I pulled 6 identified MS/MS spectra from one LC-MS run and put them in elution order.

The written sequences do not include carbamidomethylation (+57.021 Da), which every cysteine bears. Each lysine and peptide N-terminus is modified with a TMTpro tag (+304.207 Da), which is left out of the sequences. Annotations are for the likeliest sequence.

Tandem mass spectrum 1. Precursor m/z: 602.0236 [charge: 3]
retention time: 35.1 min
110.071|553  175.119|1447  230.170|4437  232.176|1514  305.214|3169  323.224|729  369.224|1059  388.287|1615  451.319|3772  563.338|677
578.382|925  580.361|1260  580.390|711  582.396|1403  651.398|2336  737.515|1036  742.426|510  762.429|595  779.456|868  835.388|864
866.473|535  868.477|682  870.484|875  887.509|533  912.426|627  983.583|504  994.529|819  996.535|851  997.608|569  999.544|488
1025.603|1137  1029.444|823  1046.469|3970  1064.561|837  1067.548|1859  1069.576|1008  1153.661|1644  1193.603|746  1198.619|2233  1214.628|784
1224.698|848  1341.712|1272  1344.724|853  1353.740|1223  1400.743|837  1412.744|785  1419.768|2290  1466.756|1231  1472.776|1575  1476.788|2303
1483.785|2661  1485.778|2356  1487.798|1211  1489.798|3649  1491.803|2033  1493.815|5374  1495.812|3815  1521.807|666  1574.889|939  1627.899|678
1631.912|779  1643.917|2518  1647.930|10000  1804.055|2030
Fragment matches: {"305.214": "intact tag", "451.319": "y1+", "563.338": "y2-NH3+", "580.361": "y2+", "651.398": "y3+", "737.515": "b1+", "762.429": "y4-NH3+", "779.456": "y4+", "997.608": "a3+", "1025.603": "b3+", "1067.548": "y6+", "1153.661": "b4+", "1224.698": "b5+", "1353.740": "b6+", "1804.055": "p+"}
Top hit: KCQQAEK (confidence 99%)
Precursor mass error: -0.3 ppm
Intensity explained: 22%
Stretches of unproven order: C2-Q3

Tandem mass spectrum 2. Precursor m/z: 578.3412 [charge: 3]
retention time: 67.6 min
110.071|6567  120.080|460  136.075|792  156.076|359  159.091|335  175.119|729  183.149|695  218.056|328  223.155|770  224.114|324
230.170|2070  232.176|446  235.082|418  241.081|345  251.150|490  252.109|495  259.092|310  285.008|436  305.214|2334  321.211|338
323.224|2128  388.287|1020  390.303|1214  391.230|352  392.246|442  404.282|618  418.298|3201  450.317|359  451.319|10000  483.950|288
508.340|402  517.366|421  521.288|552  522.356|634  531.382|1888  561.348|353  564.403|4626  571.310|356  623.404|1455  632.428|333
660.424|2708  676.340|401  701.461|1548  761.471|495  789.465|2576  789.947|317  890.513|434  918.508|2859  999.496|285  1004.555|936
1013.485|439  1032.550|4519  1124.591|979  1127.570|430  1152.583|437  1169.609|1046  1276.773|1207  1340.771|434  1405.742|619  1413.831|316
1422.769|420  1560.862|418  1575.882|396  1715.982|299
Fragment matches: {"110.071": "immonium H", "223.155": "internal HI-CO", "224.114": "internal NH-CO", "241.081": "internal EE-H2O", "251.150": "internal HI", "252.109": "internal NH", "259.092": "internal EE", "305.214": "intact tag", "390.303": "a1+", "418.298": "b1+", "451.319": "y1+", "531.382": "b2+", "564.403": "y2+", "632.428": "a3+", "660.424": "b3+", "701.461": "y3+", "761.471": "a4+", "789.465": "b4+", "890.513": "a5+", "918.508": "b5+", "1004.555": "a6+", "1032.550": "b6+", "1152.583": "b7-NH3+", "1169.609": "b7+"}
Top hit: ILEEENHIK (confidence 99%)
Precursor mass error: +0.1 ppm
Intensity explained: 68%
Stretches of unproven order: none

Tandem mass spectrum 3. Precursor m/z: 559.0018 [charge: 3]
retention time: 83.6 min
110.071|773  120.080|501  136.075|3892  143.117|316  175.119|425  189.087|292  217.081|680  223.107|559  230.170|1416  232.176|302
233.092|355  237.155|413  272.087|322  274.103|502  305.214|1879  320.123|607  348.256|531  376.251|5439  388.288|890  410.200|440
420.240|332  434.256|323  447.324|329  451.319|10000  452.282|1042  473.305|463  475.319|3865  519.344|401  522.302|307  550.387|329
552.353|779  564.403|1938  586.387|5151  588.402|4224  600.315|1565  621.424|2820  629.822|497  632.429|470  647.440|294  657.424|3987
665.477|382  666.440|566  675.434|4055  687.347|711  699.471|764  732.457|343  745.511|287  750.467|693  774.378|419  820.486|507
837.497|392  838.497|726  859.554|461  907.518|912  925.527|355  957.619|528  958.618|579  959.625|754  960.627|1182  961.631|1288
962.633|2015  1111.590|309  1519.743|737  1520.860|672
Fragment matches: {"136.075": "immonium Y", "189.087": "internal SE-CO", "217.081": "internal SE", "274.103": "internal SEG", "305.214": "intact tag", "348.256": "a1+", "376.251": "b1+", "447.324": "a2+", "451.319": "y1+", "475.319": "b2+", "564.403": "y2+", "588.402": "b3+", "621.424": "y3+", "647.440": "a4+", "657.424": "b4-H2O+", "675.434": "b4+", "732.457": "y4-H2O+", "750.467": "y4+", "820.486": "b5-H2O+", "837.497": "y5+", "838.497": "b5+", "907.518": "b6-H2O+", "925.527": "b6+", "1111.590": "b8+"}
Top hit: AVLSYSEGLK (confidence 99%)
Precursor mass error: -0.8 ppm
Intensity explained: 62%
Stretches of unproven order: none

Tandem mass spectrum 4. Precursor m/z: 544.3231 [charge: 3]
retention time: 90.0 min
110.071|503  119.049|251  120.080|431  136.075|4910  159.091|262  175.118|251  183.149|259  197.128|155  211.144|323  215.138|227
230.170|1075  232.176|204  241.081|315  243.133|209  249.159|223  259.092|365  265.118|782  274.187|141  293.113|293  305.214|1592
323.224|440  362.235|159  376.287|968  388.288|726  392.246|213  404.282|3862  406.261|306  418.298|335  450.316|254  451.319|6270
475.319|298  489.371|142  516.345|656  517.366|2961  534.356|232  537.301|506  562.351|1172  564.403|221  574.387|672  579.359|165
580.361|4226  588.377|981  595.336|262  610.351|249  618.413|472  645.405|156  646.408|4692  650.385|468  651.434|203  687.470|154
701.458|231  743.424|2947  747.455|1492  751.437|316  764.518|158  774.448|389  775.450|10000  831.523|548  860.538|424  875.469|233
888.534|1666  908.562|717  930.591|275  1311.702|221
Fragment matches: {"136.075": "immonium Y", "215.138": "internal IE-CO", "241.081": "internal EE-H2O", "243.133": "internal IE", "259.092": "internal EE", "265.118": "internal YE-CO", "293.113": "internal YE", "305.214": "intact tag", "376.287": "a1+", "404.282": "b1+", "451.319": "y1+", "489.371": "a2+", "517.366": "b2+", "562.351": "y2-H2O+", "580.361": "y2+", "618.413": "a3+", "646.408": "b3+", "743.424": "y3+", "747.455": "a4+", "775.450": "b4+", "860.538": "a5+", "888.534": "b5+"}
Top hit: VIEEIYEK (confidence 99%)
Precursor mass error: +0.0 ppm
Intensity explained: 77%
Stretches of unproven order: none

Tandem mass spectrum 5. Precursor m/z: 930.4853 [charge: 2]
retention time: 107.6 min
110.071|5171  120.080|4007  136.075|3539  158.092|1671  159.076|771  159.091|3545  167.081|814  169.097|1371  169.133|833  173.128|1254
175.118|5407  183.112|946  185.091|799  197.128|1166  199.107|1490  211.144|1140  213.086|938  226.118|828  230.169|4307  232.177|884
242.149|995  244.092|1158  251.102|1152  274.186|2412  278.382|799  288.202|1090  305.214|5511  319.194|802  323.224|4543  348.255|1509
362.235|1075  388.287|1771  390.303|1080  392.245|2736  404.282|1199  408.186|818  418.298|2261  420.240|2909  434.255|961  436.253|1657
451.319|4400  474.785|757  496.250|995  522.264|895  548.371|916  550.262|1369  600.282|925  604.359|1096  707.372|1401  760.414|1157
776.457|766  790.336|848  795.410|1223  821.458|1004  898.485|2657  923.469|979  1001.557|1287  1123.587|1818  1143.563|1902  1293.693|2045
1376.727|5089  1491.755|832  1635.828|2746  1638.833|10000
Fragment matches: {"136.075": "immonium Y", "158.092": "y1-NH3+", "159.091": "immonium W", "175.118": "y1+", "305.214": "intact tag", "392.245": "a1+", "420.240": "b1+", "496.250": "y4+", "550.262": "internal WLYS", "760.414": "b5-CH4SO+", "795.410": "y6+", "898.485": "p-CH4SO++", "923.469": "y7+", "1001.557": "b7-CH4SO+", "1123.587": "y9+", "1293.693": "y11+", "1376.727": "y12-CH4SO+"}
Top hit: DM[Oxidation]GLSLQWLYSAR (confidence 99%)
Precursor mass error: -0.6 ppm
Intensity explained: 35%
Stretches of unproven order: G3-L4, S5-L6, W8-L9, Y10-A12

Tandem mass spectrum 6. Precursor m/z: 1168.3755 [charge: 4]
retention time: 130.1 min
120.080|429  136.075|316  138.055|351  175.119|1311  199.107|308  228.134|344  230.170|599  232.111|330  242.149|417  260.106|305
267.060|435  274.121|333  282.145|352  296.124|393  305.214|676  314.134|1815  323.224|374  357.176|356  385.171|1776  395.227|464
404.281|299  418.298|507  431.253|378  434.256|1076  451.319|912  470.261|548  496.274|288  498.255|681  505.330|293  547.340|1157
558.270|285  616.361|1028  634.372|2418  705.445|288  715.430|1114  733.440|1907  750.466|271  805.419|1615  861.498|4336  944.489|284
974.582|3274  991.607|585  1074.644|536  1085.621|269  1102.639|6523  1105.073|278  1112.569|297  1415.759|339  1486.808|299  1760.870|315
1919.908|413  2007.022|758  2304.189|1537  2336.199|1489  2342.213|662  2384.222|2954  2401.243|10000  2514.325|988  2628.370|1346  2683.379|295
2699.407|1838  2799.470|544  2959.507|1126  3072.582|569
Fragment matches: {"120.080": "immonium F", "175.119": "y1+", "199.107": "internal PT", "228.134": "internal VQ", "232.111": "internal CV-CO", "242.149": "internal QL", "260.106": "internal CV", "274.121": "internal LC", "282.145": "internal PPS", "296.124": "internal PTD-H2O", "305.214": "intact tag", "314.134": "internal PTD", "385.171": "internal PTDA", "395.227": "internal LPPS", "434.256": "b1+", "496.274": "internal PPSLT", "498.255": "internal PTDAL", "547.340": "b2+", "616.361": "b3-H2O+", "634.372": "b3+", "705.445": "a4+", "715.430": "b4-H2O+", "733.440": "b4+", "805.419": "y7+", "861.498": "b5+", "944.489": "y8-NH3+", "974.582": "b6+", "1074.644": "a7+", "1085.621": "b7-NH3+", "1102.639": "b7+", "1415.759": "b10+", "1486.808": "b11+", "2007.022": "y17+", "2304.189": "y20+", "2384.222": "y21-NH3+", "2401.243": "y21+", "2514.325": "y22+", "2628.370": "y23+", "2699.407": "y24+"}
Top hit: ELSVQLQPTDALLCVANLPPSLTQAQFEELVRPFGSLER (confidence 90%)
Precursor mass error: -0.5 ppm
Intensity explained: 82%
Stretches of unproven order: P8-D10, L12-V15, P20-L22, T23-R32, P33-E38

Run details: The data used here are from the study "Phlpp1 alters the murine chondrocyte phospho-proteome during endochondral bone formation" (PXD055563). Sample origin: Mus musculus. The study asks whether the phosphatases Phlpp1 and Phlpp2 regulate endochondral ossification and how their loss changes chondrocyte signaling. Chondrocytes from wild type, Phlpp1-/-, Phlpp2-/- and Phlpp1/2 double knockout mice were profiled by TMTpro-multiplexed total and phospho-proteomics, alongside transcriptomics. Conditions of this sample: material: chondrocytes; extract: total protein (unenriched); fraction: 12. enzyme=trypsin. What were the spectra measured on? Orbitrap Fusion Lumos.